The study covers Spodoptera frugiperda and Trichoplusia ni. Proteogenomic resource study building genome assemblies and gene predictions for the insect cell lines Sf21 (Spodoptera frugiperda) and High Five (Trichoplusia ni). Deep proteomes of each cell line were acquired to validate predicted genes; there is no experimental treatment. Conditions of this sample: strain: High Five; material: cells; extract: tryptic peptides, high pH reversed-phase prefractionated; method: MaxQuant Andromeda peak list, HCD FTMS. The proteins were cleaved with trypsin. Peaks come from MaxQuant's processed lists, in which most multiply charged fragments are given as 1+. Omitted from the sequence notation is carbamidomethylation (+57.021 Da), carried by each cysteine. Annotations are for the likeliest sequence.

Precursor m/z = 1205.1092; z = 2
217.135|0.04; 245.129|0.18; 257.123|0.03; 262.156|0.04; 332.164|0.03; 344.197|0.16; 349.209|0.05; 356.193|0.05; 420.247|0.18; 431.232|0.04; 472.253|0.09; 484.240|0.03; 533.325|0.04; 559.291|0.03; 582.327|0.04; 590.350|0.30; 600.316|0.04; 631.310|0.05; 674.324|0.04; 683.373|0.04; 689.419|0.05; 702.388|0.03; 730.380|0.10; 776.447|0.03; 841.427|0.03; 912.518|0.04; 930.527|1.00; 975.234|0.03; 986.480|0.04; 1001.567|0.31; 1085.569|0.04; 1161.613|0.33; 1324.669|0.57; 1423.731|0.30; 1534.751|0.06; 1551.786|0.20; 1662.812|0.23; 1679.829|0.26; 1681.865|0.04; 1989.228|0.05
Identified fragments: 349.209 y3 +TTK; 420.247 y4 +A; 533.325 y5 +I; 590.350 y6 +G; 689.419 y7 +V; 776.447 y8 +S; 930.527 y10 +PG; 1001.567 y11 +A; 1161.613 y12 +C; 1324.669 y13 +Y; 1423.731 y14 +V; 1551.786 y15 +Q; 1679.829 y16 +Q; 484.240 b5; 631.310 b6 +F; 730.380 b7 +V; 1085.569 b10 +QQV; 912.518 y10-H2O; 1534.751 y15-NH3; 1662.812 y16-NH3; 702.388 a7; 217.135 int(PF-CO); 245.129 int(PF); 257.123 int(QQ); 332.164 int(SPF); 344.197 int(PFV); 356.193 int(VQQ); 431.232 int(SPFV); 472.253 int(PFVQ); 600.316 int(PFVQQ)
Peptide matches:
* LADSPFVQQVYCAPGSVGIATTK, secure
Elemental formula: C107H169N27O34S | Theoretical neutral mass: 2408.2046 Da | Precursor error: -0.3 ppm | Explained intensity: 93% | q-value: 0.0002 | Protein: Trifunctional purine biosynthetic protein adenosine-3 (LOC113499068, A0A7E5W3W1) | Protein's organism: Trichoplusia ni | Residues whose order the peaks leave open: L1-P5, P14-G15, T21-K23